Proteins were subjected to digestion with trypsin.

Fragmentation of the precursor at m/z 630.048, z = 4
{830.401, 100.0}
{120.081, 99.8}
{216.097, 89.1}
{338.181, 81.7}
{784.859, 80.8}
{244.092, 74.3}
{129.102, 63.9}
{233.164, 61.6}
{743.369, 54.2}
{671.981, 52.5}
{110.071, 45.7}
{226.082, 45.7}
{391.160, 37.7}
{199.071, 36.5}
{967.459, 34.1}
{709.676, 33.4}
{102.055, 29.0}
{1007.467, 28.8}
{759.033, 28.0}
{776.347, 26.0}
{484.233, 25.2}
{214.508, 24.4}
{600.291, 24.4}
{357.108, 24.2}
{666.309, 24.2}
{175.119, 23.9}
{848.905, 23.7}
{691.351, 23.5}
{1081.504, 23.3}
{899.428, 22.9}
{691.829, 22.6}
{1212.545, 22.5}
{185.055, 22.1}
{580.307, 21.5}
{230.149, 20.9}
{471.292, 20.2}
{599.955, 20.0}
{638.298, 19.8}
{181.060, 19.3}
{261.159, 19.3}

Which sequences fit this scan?
NEFLTDTKGEGIMNHSYLEYR
Confidence: 99%

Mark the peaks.
175.119 y1, 338.181 y2, 580.307 y4, 743.369 y5, 830.401 y6, 967.459 y7, 484.233 y7(2+), 1081.504 y8, 1212.545 y9, 691.829 y11(2+), 784.859 y13(2+), 848.905 y14(2+), 899.428 y15(2+), 599.955 y15(3+), 638.298 y16(3+), 1007.467 y17(2+), 671.981 y17(3+), 709.676 y18(3+), 244.092 b2, 391.160 b3, 776.347 y13-17(2+), 226.082 b2-18, 216.097 a2, 230.149 internal-TK, 233.164 internal-FL-28, 261.159 internal-FL, 102.055 imm(E), 110.071 imm(H), 120.081 imm(F), 600.291 y15(3+) 13C

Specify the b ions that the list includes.
b2 and b3.

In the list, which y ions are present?
y1, y2, y4, y5, y6, y7, y8, y9, y11, y13, y14, y15, y16, y17 and y18.